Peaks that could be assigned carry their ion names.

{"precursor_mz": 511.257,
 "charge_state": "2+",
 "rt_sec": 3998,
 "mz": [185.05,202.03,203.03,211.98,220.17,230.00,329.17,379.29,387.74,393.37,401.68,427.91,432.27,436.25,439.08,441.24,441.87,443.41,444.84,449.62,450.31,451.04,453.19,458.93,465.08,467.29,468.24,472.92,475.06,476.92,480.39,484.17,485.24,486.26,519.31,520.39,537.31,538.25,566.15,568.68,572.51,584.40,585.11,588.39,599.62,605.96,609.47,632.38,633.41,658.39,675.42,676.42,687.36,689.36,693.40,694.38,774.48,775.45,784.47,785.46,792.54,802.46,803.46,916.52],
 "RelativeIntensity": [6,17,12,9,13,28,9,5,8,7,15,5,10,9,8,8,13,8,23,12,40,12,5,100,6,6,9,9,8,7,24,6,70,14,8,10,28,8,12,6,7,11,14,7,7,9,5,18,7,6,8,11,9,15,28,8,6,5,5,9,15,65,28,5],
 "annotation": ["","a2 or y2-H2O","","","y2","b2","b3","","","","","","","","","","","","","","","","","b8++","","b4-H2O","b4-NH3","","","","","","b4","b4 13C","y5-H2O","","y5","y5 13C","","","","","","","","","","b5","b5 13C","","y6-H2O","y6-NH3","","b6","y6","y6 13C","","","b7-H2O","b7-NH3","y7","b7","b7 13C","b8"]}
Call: DNVRFGLNS - 99%
Molecular formula: C43H68N14O15 | Intensity explained: 58% | Bond coverage: 7 of 8 | Precursor neutral mass: 1020.499 Da

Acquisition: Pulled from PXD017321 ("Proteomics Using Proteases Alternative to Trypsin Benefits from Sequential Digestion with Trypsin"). Species: Schizosaccharomyces pombe OY26. The sample: strain: oy26; material: whole cell lysate; extract: in-gel digest with AspN. Cleaved with Asp-N. Peptides were fragmented with CID and the spectra were recorded on LTQ Orbitrap Elite. MS2 resolution: low (0.5 m/z tolerance).